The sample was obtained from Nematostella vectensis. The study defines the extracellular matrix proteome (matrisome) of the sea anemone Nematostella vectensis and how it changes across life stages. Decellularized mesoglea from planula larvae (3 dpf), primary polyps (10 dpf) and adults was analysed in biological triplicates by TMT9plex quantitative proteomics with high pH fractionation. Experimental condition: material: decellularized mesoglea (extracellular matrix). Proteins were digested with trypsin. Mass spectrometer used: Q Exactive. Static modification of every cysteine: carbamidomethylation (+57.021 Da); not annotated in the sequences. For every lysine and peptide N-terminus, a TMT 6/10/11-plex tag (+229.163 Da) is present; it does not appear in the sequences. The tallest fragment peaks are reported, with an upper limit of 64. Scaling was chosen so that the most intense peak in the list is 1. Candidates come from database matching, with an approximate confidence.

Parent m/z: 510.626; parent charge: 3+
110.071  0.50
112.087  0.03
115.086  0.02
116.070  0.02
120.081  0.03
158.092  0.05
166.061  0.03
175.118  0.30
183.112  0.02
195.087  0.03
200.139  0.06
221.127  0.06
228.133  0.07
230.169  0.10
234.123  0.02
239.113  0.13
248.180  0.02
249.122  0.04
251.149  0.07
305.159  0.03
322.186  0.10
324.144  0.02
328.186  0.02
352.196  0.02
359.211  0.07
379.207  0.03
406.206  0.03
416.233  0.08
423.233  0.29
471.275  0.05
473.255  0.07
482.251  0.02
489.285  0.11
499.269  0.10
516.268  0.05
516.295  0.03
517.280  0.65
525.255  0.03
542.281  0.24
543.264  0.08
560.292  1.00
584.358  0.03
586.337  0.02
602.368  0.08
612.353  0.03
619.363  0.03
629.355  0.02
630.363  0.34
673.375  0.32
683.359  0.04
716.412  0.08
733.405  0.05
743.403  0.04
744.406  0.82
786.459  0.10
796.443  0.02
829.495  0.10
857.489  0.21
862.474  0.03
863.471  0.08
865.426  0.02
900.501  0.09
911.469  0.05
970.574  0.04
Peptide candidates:
  EGTINLIHTFR: 99%
PTMs: only the fixed ones
Calculated mass: 1528.8565 Da
Backbone bonds with an ion: 10 of 10
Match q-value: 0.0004
Protein: Arp2/3 complex 34 kDa subunit (NEMVEDRAFT_v1g241492, A7RY65)
Measured neutral mass: 1528.856 Da
Peaks accounted for: immonium H (110.071), immonium R-NH3 (112.087), immonium F (120.081), y1-NH3 (158.092), y1 (175.118), int IN-CO (200.139), int TF-CO (221.127), int IN (228.133), intact tag (230.169), int HT (239.113), int TF (249.122), int IH (251.149), y2-NH3 (305.159), y2 (322.186), y5-H2O²⁺ (328.186), int IHT (352.196), b1 (359.211), y3-NH3 (406.206), b2 (416.233), y3 (423.233), a3 (489.285), b3-H2O (499.269), b3 (517.280), y4-H2O (542.281), y4-NH3 (543.264), y4 (560.292), a4 (602.368), b4-H2O (612.353), b4 (630.363), y5 (673.375), a5 (716.412), b5 (744.406), y6 (786.459), a6 (829.495), b6 (857.489), y7 (900.501), b7 (970.574)